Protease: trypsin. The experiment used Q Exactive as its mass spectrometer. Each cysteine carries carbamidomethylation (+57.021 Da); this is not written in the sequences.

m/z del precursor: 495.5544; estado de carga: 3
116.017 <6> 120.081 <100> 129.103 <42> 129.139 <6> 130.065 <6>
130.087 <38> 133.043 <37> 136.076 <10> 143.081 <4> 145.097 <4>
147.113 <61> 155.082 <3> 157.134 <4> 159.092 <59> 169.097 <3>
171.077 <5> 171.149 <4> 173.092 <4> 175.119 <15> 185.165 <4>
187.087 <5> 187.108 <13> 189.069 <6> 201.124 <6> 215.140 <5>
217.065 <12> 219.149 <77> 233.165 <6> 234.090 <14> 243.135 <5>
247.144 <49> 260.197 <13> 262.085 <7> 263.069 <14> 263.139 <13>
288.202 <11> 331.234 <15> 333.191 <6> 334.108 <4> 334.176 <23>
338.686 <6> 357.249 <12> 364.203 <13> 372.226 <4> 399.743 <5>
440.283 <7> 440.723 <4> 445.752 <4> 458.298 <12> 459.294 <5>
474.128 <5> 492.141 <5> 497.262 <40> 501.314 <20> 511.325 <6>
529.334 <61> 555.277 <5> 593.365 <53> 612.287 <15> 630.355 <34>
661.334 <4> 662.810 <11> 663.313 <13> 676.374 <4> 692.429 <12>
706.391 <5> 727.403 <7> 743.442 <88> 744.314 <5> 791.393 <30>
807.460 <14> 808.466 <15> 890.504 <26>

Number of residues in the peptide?
Peptide length = 11 residues.

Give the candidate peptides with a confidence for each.
CTDDLRDEFWK
ID confidence: 99%

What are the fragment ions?
120.08 = F immonium, 129.10 = y1-H2O, 130.09 = y1-NH3, 133.04 = a1, 147.11 = y1, 159.09 = W immonium, 234.09 = a2, 262.09 = b2, 333.19 = y2, 440.72 = y6^2, 474.13 = b4-H2O, 492.14 = b4, 497.26 = y7^2, 612.29 = y9^2, 662.81 = y10^2, 663.31 = y10^2 13C